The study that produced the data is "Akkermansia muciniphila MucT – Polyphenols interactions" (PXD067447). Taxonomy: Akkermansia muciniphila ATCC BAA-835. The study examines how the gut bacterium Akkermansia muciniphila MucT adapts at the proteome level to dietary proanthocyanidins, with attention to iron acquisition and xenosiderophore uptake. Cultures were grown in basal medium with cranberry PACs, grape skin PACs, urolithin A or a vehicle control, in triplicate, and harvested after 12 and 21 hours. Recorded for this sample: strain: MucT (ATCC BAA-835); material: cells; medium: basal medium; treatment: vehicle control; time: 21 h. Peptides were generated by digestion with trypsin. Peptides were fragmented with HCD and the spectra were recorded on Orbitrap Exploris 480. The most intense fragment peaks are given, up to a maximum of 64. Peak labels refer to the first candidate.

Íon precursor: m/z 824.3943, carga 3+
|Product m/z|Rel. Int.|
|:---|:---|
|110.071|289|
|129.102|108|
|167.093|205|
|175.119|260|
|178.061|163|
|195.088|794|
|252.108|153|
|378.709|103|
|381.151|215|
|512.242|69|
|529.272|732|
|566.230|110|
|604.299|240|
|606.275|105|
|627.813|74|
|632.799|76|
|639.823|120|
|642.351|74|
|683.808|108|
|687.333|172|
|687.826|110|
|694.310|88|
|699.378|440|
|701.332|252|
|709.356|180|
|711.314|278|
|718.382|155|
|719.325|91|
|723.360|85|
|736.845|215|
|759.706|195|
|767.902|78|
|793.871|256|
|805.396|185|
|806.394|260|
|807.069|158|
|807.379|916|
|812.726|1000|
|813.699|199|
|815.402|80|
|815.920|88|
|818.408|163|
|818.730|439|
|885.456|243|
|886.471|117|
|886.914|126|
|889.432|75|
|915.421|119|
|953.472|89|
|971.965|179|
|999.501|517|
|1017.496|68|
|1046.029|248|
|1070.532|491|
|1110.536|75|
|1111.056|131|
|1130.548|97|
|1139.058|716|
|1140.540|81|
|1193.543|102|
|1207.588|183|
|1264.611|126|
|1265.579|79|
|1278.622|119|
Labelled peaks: y1 = 175.119, y5 = 529.272, y6 = 642.351, y7 = 699.378, y8 = 885.456, y9 = 999.501, y10 = 1070.532, y11 = 1207.588, y11 2+ = 604.299, y12 = 1278.622, y12 2+ = 639.823, y16 2+ = 889.432, y17 2+ = 953.472, y19 2+ = 1017.496, y20 2+ = 1046.029, y21 2+ = 1110.536, y22 2+ = 1139.058, y22 3+ = 759.706, y23 3+ = 805.396, b2 = 195.088, b3 = 252.108, b4 = 381.151, b7 = 566.230, b12 = 1193.543, b13 = 1264.611, b13 2+ = 632.799, b14 2+ = 701.332, b15 2+ = 736.845, b16 2+ = 793.871, b17 2+ = 886.914, b18 2+ = 915.421, b19 2+ = 971.965, y5-NH3 = 512.242, y22-NH3 2+ = 1130.548, b23-NH3 2+ = 1140.540, a2 = 167.093, p-H2O 3+ = 818.408, p-NH3 3+ = 818.730, imm H = 110.071
Top candidate: GHGEGGAKLQEEAHANWGIPAGER
Confidence in the match: 90%
PTMs: none; Calculated monoisotopic mass: 2470.1738 Da; Error: -5.1 ppm